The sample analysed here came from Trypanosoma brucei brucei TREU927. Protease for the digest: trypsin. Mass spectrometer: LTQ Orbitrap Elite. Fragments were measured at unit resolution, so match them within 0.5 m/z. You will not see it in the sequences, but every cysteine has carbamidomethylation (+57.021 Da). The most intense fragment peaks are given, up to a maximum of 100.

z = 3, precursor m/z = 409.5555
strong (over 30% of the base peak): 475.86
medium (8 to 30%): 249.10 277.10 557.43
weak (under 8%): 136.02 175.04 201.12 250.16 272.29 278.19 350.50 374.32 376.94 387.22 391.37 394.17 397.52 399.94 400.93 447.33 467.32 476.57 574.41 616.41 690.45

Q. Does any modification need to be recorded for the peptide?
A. No, there is none to report.

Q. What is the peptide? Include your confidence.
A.
  LYGVNHPDIAK (99%)

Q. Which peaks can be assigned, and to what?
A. y9++ (475.86), y10++ (557.43), a2 (249.10), b2 (277.10), imm(Y) (136.02)

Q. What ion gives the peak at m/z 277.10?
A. The identity of the m/z 277.10 peak is b2: the first 2 residues (LY), charge 1+.

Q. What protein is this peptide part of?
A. Pentacotripeptide-repeat region of PRORP domain-containing protein (Tb03.5L5.360, Q580V1), residues 508 to 518.

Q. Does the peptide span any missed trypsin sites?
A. Zero.

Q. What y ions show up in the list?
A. y9 and y10.